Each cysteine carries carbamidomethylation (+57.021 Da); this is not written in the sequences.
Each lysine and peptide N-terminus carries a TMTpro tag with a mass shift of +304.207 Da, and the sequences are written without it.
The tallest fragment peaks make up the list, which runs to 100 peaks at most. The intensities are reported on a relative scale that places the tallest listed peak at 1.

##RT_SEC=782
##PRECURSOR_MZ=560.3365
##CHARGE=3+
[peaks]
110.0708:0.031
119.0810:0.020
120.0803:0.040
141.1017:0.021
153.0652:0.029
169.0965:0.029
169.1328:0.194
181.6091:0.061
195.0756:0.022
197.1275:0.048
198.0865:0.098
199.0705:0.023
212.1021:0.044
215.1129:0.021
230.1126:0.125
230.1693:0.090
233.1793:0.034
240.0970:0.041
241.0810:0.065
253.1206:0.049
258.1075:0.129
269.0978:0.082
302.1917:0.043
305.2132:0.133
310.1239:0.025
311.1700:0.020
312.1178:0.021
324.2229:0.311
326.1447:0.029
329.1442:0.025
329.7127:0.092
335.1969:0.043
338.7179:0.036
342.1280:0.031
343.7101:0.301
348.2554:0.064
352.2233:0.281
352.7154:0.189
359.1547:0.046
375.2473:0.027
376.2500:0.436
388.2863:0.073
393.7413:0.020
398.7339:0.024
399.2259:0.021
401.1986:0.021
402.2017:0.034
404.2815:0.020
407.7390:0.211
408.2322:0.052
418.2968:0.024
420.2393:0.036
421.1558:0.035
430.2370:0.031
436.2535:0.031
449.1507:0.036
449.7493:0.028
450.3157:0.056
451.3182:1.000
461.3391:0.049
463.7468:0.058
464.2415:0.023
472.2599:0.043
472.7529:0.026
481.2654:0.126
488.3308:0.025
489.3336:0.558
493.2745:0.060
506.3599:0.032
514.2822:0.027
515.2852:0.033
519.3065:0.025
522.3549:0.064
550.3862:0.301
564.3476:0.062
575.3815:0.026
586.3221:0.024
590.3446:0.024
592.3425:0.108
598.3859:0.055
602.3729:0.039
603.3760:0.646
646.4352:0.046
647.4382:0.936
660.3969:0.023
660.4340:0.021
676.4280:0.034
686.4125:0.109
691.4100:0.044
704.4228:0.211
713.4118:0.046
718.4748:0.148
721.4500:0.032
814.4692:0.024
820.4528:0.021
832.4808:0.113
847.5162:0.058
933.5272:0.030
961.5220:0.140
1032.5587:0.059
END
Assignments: 451.3182 (y1), 550.3862 (y2), 647.4382 (y3), 324.2229 (y3(2+)), 718.4748 (y4), 847.5162 (y5), 376.2500 (b1), 489.3336 (b2), 603.3760 (b3), 704.4228 (b4), 832.4808 (b5), 961.5220 (b6), 1032.5587 (b7), 686.4125 (b4-18), 814.4692 (b5-18), 348.2554 (a1), 461.3391 (a2), 575.3815 (a3), 676.4280 (a4), 933.5272 (a6), 141.1017 (internal AP-28), 169.0965 (internal AP), 169.1328 (internal PV-28), 197.1275 (internal PV), 212.1021 (internal TQ-18), 230.1126 (internal TQ), 240.0970 (internal QE-18), 258.1075 (internal QE), 329.1442 (internal QEA), 359.1547 (internal TQE), 305.2132 (cleaved tag)
ID: AINTQEAPVK
Assignment confidence: 99%
Lower-ranked matches: none close
Modified residues: only the fixed ones
Chemical formula: C62[13C]14H129N15[15N]4O22
Precursor error: -2.0 ppm
Explained intensity: 63%
Bonds covered: 9 of 9
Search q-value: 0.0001
Protein match: Huntingtin-interacting protein 1-related protein (HIP1R, O75146)
Residues: 38-47
Taxon: Homo sapiens
Measured neutral mass: 1677.988 Da

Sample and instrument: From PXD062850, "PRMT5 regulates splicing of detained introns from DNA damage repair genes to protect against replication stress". Organism of origin: Homo sapiens. Experimental condition: material: Merkel cell carcinoma cells. The peptides result from digestion with trypsin. The instrument was Orbitrap Eclipse, and the fragmentation method was HCD.